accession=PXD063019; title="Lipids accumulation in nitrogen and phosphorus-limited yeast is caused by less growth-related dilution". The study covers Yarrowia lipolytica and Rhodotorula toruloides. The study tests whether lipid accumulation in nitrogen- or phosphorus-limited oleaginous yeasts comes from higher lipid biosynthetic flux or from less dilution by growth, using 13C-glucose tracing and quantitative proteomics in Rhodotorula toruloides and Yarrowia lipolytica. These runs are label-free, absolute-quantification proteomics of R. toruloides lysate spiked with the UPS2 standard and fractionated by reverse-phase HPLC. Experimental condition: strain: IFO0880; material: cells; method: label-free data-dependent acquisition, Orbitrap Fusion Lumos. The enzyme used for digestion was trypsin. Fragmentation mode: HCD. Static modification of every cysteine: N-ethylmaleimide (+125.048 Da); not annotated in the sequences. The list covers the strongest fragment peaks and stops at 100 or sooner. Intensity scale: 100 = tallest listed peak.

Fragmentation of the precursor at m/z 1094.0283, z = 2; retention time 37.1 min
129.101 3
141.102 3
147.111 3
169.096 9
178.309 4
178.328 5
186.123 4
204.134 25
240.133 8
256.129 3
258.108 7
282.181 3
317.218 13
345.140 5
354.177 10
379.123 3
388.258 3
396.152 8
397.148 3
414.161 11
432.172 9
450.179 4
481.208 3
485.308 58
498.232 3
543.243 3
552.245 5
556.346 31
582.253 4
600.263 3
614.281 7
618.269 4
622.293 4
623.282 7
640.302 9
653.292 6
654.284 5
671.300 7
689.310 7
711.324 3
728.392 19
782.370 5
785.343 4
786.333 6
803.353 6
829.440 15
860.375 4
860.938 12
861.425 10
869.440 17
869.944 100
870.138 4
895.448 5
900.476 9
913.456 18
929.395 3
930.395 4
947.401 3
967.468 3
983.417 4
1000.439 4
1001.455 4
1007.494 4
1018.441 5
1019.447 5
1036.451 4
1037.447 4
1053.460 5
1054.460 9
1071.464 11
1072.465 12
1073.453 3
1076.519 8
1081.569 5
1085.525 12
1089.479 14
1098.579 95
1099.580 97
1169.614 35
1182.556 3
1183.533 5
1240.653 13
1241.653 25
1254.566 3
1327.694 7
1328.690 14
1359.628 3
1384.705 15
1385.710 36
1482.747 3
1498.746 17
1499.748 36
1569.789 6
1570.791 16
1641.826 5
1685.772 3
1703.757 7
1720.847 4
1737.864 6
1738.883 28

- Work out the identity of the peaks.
  y1+ 147.11, y2+ 204.13, y3+ 317.22, y4+ 388.26, y5+ 485.31, y6+ 556.35, y8+ 728.39, y9+ 829.44, y10+ 900.48, y12+ 1098.58, y13+ 1169.61, y14+ 1240.65, y15+ 1327.69, y16+ 1384.71, y17+ 1498.75, y18+ 1569.79, y20+ 1737.86, y20++ 869.44, b5+ 450.18, b7+ 618.27, b8+ 689.31, b9+ 803.35, b10+ 860.38, b11+ 947.40, b12+ 1018.44, b13+ 1089.48, y1-H2O+ 129.10, y2-H2O+ 186.12, y20-NH3+ 1720.85, b3-H2O+ 258.11, b4-H2O+ 345.14, b5-H2O+ 432.17, b7-H2O+ 600.26, b8-H2O+ 671.30, b9-H2O+ 785.34, b9-NH3+ 786.33, b11-H2O+ 929.40, b12-H2O+ 1000.44, b13-H2O+ 1071.46, p-NH3++ 1085.53, internal-PA-CO 141.10, internal-PA 169.10, internal-PAA 240.13, internal-SPA 256.13, internal-PAI 282.18, internal-PAAN 354.18, internal-PAANGS 498.23, internal-PTATGD 543.24, b12+ M+1 1019.45, b13-H2O+ M+1 1072.47, y12+ M+1 1099.58

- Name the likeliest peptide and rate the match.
  SSTSSPAANGSAAPTATGDAPAIGK (confidence 99%)

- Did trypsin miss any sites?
  It has none.

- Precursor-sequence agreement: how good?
  Calculated m/z: 1094.0298; error: -1.4 ppm.